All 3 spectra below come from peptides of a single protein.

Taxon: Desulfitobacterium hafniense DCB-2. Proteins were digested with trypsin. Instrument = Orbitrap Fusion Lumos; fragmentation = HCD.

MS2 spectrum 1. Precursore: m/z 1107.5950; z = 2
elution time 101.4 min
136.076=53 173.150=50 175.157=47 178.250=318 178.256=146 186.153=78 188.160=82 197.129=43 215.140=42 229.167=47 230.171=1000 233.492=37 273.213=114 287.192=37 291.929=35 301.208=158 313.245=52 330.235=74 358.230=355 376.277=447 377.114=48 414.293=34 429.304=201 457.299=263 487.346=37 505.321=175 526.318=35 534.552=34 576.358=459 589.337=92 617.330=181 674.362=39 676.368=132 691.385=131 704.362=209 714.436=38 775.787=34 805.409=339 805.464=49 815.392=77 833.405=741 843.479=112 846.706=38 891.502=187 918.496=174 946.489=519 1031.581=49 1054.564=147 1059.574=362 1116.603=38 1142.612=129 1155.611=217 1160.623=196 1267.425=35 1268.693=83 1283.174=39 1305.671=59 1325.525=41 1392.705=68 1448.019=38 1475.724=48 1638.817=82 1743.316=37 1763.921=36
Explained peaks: imm. Y (136.076); int LT-H2O (197.129); int LT (215.140); intact tag (230.171); a1 (273.213); b1 (301.208); a2 (330.235); b2 (358.230); y1 (376.277); int C(+57.02)SE (377.114); a3 (429.304); b3 (457.299); y2 (505.321); y3 (576.358); a4 (589.337); b4 (617.330); y4-NH3 (674.362); a5 (676.368); y4 (691.385); b5 (704.362); a6 (805.409); b6-H2O (815.392); b6 (833.405); y6 (891.502); a7 (918.496); b7 (946.489); a8 (1031.581); y7 (1054.564); b8 (1059.574); b9-H2O (1142.612); y8 (1155.611); b9 (1160.623); y9 (1268.693); b10-H2O (1305.671); b11-H2O (1392.705); b13 (1638.817)
Match: (+229.16)-AGVC(+57.02)SELLTYSIDAEK(+229.16)
P(correct): 0.99

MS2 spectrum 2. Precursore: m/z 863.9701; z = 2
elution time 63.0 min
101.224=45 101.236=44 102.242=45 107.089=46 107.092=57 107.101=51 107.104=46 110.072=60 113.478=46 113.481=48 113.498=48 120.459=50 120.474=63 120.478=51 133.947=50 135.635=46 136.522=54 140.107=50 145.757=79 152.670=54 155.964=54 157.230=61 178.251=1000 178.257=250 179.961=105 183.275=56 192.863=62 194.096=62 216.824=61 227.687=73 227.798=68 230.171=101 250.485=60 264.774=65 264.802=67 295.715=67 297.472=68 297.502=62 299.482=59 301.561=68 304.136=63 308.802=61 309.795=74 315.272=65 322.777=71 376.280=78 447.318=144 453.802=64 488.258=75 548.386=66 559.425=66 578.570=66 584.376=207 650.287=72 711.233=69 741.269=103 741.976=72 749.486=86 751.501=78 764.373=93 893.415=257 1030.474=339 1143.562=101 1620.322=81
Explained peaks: imm. H (110.072); intact tag (230.171); y1 (376.280); y2 (447.318); b2 (488.258); y3 (584.376); b4 (764.373); b5 (893.415); b6 (1030.474); b7 (1143.562)
Match: (+229.16)-EEFEEHIHAK(+229.16)
P(correct): 0.99

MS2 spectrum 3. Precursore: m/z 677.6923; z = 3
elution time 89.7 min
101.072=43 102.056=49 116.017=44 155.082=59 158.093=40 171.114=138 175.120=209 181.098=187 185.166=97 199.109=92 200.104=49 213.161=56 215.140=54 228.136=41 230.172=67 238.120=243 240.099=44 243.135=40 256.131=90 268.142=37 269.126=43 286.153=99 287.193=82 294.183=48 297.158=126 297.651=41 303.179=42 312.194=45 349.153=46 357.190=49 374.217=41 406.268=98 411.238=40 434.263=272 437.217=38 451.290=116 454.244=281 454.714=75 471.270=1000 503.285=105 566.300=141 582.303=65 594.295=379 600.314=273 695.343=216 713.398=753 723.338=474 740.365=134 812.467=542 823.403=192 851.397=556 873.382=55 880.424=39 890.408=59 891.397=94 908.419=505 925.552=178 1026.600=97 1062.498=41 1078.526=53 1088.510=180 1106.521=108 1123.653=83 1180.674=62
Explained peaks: imm. Q (101.072); imm. E (102.056); int GP (155.082); y1-NH3 (158.093); int PT-CO (171.114); y1 (175.120); int PT-H2O (181.098); int LV-CO (185.166); int PT (199.109); int AQ (200.104); int LV (213.161); int TL (215.140); intact tag (230.172); int GPT-H2O (238.120); int IE (243.135); int GPT (256.131); y2-NH3 (286.153); b1 (287.193); int PTL-H2O (294.183); int PAQ (297.158); y2 (303.179); int PTL (312.194); y3-NH3 (357.190); y3 (374.217); a2 (406.268); b2 (434.263); y4-NH3 (454.244); y4 (471.270); a3 (566.300); y5-H2O (582.303); b3 (594.295); y5 (600.314); a4 (695.343); y6 (713.398); b4 (723.338); y7 (812.467); a5 (823.403); b5 (851.397); a6 (880.424); b6-H2O (890.408); b6-NH3 (891.397); b6 (908.419); y8 (925.552); y9 (1026.600); a8 (1078.526); b8-H2O (1088.510); b8 (1106.521); y10 (1123.653); y11 (1180.674)
Match: (+229.16)-GFC(+57.02)EQGPTLVIEPAQR
P(correct): 0.99

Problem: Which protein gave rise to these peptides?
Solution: NADH dehydrogenase (Quinone) (Dhaf_1397, B8FNS8).

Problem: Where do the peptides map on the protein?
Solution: GFCEQGPTLVIEPAQR (51-66), EEFEEHIHAK (520-529), AGVCSELLTYSIDAEK (533-548).

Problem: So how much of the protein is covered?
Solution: They cover 7% of the protein, 42 of its 597 residues.